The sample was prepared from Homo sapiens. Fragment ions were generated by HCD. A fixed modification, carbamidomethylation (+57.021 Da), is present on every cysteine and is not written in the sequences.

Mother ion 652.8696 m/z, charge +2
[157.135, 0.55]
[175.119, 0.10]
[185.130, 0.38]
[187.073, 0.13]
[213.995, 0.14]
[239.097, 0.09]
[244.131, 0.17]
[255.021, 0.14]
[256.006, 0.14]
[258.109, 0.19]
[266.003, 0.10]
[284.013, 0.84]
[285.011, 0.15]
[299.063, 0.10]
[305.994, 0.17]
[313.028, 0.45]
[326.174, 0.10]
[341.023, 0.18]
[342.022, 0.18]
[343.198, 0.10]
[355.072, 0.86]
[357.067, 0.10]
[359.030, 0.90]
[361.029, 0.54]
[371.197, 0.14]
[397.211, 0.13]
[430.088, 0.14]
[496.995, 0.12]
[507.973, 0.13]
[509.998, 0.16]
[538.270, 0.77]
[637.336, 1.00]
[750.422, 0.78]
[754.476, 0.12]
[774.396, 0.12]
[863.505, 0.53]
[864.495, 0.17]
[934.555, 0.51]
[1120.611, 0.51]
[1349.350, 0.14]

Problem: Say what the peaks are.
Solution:
mz,ion
157.135,a2
175.119,y1
185.130,b2
258.109,int GEA
343.198,a4
371.197,b4
538.270,y4
637.336,y5
750.422,y6
863.505,y7
1120.611,y10

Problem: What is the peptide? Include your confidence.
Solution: ALGEALLVFSER
Match probability: 0.99

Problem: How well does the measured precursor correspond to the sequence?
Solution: Since the calculated m/z is 652.8641, the error works out to +8.5 ppm.

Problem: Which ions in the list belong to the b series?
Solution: b2 and b4.

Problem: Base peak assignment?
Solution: Ion y5 is the peak at m/z 637.336: the last 5 residues (VFSER), charge 1+.